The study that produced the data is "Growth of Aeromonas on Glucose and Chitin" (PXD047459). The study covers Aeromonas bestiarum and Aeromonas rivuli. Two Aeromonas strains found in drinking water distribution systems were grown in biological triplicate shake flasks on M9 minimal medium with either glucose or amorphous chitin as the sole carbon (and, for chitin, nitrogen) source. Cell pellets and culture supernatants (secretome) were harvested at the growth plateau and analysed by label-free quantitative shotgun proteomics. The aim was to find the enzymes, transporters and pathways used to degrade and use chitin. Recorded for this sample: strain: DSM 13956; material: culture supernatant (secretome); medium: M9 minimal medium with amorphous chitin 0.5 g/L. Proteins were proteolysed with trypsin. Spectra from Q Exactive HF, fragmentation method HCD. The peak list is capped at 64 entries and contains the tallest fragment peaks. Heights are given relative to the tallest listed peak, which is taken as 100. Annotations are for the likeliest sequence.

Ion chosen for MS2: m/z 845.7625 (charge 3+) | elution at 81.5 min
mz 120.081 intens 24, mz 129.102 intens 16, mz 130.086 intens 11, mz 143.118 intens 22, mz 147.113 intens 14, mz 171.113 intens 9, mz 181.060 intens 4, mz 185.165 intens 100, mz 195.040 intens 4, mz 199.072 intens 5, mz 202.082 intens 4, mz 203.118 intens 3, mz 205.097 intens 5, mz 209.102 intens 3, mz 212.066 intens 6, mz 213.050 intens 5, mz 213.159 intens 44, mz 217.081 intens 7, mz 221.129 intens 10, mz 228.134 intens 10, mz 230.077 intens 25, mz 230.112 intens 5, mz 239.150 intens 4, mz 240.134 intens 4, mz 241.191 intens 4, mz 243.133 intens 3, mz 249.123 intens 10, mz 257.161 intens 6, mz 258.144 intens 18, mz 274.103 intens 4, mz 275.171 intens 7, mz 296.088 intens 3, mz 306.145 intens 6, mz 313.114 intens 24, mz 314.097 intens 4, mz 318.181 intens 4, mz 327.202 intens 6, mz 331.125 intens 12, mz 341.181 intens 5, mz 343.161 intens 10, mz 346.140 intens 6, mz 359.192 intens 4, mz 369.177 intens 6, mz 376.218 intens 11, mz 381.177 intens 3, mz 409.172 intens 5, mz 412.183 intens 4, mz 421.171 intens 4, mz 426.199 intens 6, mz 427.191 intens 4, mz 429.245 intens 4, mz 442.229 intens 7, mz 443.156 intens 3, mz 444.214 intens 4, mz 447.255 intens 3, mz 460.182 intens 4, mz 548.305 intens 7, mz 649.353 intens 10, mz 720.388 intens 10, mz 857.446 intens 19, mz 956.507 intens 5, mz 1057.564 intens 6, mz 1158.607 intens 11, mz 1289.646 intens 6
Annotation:
* 185.165 = a2
* 213.159 = b2
* 230.077 = internal ND
* 120.081 = imm. F
* 313.114 = internal NDT-H2O
* 143.118 = internal GI-CO
* 857.446 = y8
* 258.144 = y2-NH3
* 129.102 = y1-H2O
* 147.113 = y1
* 331.125 = internal NDT
* 130.086 = y1-NH3
* 376.218 = y3
* 1158.607 = y11
* 343.161 = internal LND
* 228.134 = internal LN
* 249.123 = internal TF
* 720.388 = y7
* 221.129 = internal TF-CO
* 649.353 = y6
* 171.113 = internal GI
* 275.171 = y2
* 217.081 = internal DT
* 442.229 = b4
* 548.305 = y5
* 1057.564 = y10
* 1289.646 = y12
* 306.145 = internal TFG
* 257.161 = y2-H2O
* 327.202 = b3
* 199.072 = internal DT-H2O
* 956.507 = y9
* 230.112 = internal TQ
* 205.097 = internal FG
* 421.171 = internal DTFG
* 274.103 = internal ESG
* 359.192 = y3-NH3
* 202.082 = internal ND-CO
* 429.245 = y4-H2O
* 318.181 = internal FGI
* 447.255 = y4
* 243.133 = internal IE
* 209.102 = internal HA
Matches:
* VLNDTFGIESGLMTTVHATTATQK | 99%
PTMs: none | Molecular formula: C109H179N29O38S | Precursor error: -1.2 ppm | Share of listed intensity explained: 85% | Stretches of unproven order: V1-L2, T5-L12